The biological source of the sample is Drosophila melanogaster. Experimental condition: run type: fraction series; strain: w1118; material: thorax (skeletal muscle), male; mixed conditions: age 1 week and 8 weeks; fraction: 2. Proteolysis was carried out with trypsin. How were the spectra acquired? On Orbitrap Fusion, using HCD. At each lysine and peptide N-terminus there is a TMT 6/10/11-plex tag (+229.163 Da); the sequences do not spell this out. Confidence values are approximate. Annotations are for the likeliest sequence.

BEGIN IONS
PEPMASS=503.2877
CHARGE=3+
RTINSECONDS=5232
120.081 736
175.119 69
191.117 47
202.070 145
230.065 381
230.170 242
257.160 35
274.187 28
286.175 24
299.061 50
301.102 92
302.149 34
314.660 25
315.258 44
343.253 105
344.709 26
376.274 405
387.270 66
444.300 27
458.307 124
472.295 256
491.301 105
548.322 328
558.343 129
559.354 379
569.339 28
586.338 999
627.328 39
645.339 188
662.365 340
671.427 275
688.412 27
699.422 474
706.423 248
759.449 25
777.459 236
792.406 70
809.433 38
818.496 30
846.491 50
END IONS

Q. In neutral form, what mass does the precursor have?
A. First m/z − 1.00728, then × 3: 1506.841 Da.

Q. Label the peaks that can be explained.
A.
m/z 376.274: y1
m/z 491.301: y2
m/z 548.322: y3
m/z 662.365: y4
m/z 809.433: y5
m/z 343.253: b1
m/z 472.295: b2
m/z 586.338: b3
m/z 699.422: b4
m/z 846.491: b5
m/z 645.339: y4-NH3
m/z 792.406: y5-NH3
m/z 315.258: a1
m/z 444.300: a2
m/z 558.343: a3
m/z 671.427: a4
m/z 818.496: a5
m/z 120.081: imm. F
m/z 230.170: intact tag

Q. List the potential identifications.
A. LENLFNGDK
Probability: 0.99

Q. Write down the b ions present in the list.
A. b1, b2, b3, b4 and b5.

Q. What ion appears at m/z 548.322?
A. Ion: y3. m/z: 548.322. Corresponds to the last 3 residues (GDK), charge 1+.